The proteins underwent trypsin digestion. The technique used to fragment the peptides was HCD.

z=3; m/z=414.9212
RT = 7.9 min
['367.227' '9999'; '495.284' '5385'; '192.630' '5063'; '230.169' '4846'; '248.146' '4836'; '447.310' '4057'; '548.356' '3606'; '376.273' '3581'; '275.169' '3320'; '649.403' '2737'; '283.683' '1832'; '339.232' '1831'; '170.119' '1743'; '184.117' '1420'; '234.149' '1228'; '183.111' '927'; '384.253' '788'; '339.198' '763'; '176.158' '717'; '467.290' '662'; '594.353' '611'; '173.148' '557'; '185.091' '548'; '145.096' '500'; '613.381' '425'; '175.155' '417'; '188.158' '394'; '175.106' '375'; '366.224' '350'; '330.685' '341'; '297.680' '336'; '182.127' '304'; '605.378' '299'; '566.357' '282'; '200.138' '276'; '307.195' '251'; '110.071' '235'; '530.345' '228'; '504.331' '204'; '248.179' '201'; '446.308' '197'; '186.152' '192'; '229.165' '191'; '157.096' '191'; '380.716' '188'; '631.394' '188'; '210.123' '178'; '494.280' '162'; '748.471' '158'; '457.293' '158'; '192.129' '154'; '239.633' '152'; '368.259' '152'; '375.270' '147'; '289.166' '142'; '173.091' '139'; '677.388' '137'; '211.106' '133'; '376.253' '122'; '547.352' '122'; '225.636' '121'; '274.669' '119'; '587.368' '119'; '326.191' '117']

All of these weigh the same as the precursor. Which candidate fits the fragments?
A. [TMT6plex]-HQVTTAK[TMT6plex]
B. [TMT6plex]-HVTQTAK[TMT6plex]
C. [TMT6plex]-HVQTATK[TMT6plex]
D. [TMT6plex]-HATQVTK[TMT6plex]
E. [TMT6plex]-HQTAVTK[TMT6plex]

[TMT6plex]-HQVTTAK[TMT6plex] (A).

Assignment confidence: 99%
Fragment annotation:
y1	376.27
y2	447.31
y3	548.36
y4	649.40
y5	748.47
b1	367.23
b1^2+	184.12
b2	495.28
b2^2+	248.15
b3	594.35
b3^2+	297.68
y3-18	530.35
y4-18	631.39
y5-17^2+	366.22
b2-17^2+	239.63
b3-17^2+	289.17
b4-18	677.39
b4-18^2+	339.20
a1	339.23
a2	467.29
a3	566.36
TA-28 internal	145.10
TA internal	173.09
Imm-H	110.07
whole tag	230.17